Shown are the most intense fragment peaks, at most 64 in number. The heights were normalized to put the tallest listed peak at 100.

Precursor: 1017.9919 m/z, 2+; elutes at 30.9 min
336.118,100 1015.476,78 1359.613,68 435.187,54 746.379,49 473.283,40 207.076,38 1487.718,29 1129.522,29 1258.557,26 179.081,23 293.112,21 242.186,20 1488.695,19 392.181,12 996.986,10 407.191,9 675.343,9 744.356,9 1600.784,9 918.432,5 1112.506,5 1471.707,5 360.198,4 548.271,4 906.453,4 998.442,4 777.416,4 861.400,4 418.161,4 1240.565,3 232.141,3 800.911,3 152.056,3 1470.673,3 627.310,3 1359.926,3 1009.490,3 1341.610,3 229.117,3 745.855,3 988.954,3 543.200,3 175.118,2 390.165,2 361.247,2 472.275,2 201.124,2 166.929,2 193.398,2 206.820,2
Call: [Carbamyl]-YEVLKTENPGDASDLQGR (prob. 99%)
Precursor error: +1.9 ppm | Share of listed intensity explained: 87% | Protein match: Periplakin (PPL, O60437) | Residues: 488-505 | Neutral mass: 2033.969 Da
Identified fragments: y1 (175.118), a1 (179.081), EV-CO internal (201.124), b1 (207.076), EV internal (229.117), y2 (232.141), LK internal (242.186), b2 (336.118), y3 (360.198), a3 (407.191), b3 (435.187), LKTE internal (472.275), y4 (473.283), PGDASD internal (543.200), b4 (548.271), y6 (675.343), y14++ (744.356), y7 (746.379), b6 (777.416), y15++ (800.911), y8 (861.400), b7 (906.453), y9 (918.432), y10-NH3 (998.442), p-NH3++ (1009.490), y10 (1015.476), y11-NH3 (1112.506), y11 (1129.522), y12-H2O (1240.565), y12 (1258.557), y13-H2O (1341.610), y13 (1359.613), y14-NH3 (1470.673), y14 (1487.718), y15 (1600.784)

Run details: Sampled organism(s): Homo sapiens. Experimental condition: material: lung tissue; clinical group: adjacent non-tumor lung; method: label-free LC-MS/MS, Q Exactive, basic reversed-phase fractionation; fraction: bRPLC fraction 05. Digest: trypsin. Fragmentation mode: HCD.